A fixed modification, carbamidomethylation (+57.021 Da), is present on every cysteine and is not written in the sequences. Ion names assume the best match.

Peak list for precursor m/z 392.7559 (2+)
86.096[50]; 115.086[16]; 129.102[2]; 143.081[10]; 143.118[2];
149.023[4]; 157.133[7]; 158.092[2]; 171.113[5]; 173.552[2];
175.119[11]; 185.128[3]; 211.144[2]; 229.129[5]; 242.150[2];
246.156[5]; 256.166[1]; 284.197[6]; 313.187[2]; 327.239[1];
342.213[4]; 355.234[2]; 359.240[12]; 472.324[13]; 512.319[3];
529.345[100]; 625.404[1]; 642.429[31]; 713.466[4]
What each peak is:
- 86.10: immonium L/I
- 115.09: a2
- 143.08: b2
- 143.12: int(LG-CO)
- 157.13: int(AL-CO)
- 158.09: y1-NH3
- 171.11: int(LG)
- 175.12: y1
- 185.13: int(AL)
- 229.13: y2-NH3
- 242.15: int(ALG)
- 246.16: y2
- 256.17: b3
- 284.20: int(LGI)
- 313.19: b4
- 342.21: y3-NH3
- 355.23: int(ALGI)
- 359.24: y3
- 472.32: y4
- 512.32: y5-NH3
- 529.35: y5
- 625.40: y6-NH3
- 642.43: y6
- 713.47: y7
Top hit: AALGILAR
Reliability: very high
Competing matches: none in contention
Modifications: none; Calculated monoisotopic mass: 783.4967 Da; Error: +0.7 ppm; Bonds covered: 7 of 7; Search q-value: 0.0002; Species: Mus musculus

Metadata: Sample origin: Mus musculus. The sample: material: macrophage protein extract; treatment: LPS stimulation overnight; dose: 500 ng/ml LPS; extract: immunoprecipitation with biotinylated monoclonal antibody. Cleaved with trypsin. Spectra were recorded on Orbitrap Fusion Lumos using HCD fragmentation.